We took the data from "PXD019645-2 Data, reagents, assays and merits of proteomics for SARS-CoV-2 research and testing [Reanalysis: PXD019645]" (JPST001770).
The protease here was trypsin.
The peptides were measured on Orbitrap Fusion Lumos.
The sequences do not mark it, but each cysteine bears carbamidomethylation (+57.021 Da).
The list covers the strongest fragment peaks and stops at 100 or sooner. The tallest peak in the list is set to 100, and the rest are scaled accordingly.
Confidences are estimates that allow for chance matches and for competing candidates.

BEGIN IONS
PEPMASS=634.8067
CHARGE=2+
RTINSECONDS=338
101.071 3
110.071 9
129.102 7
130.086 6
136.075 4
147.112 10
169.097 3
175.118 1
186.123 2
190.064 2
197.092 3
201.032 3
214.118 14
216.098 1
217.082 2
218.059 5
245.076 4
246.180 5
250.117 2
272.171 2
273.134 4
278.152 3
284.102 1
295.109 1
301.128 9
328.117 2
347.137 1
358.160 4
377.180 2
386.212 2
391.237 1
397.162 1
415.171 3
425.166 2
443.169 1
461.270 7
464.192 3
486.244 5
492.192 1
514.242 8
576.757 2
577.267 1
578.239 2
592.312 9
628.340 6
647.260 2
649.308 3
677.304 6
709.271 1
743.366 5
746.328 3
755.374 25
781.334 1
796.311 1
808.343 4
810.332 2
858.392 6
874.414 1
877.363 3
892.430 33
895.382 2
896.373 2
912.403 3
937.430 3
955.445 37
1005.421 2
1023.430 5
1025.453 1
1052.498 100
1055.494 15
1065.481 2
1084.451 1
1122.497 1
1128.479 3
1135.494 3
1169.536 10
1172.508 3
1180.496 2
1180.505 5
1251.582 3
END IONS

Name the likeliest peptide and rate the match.
  VNYHYMSQVK | very high

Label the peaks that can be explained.
y1+ = 147.112, y2+ = 246.180, y4+ = 461.270, y5+ = 592.312, y6+ = 755.374, y7+ = 892.430, y8+ = 1055.494, y9+ = 1169.536, b2+ = 214.118, b3+ = 377.180, b4+ = 514.242, b5+ = 677.304, b6+ = 808.343, b7+ = 895.382, b8+ = 1023.430, b9+ = 1122.497, y1-H2O+ = 129.102, y1-NH3+ = 130.086, y7-H2O+ = 874.414, y9-NH3++ = 576.757, b2-NH3+ = 197.092, b7-H2O+ = 877.363, b8-H2O+ = 1005.421, a2+ = 186.123, a4+ = 486.244, a5+ = 649.308, int SQ = 216.098, int YH-CO = 273.134, int YM = 295.109, int YH = 301.128, int MSQ = 347.137, int NYH = 415.171, int YHY = 464.192, int NYHY = 578.239, imm Q = 101.071, imm H = 110.071, imm Y = 136.075

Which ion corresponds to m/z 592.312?
m/z 592.312 is labelled y5+, which refers to the last 5 residues (MSQVK), charge 1+.

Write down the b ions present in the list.
b2, b3, b4, b5, b6, b7, b8 and b9.

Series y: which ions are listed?
y1, y2, y4, y5, y6, y7, y8 and y9.

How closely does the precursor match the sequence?
The calculated value is m/z 634.8082, and the resulting error is -2.4 ppm.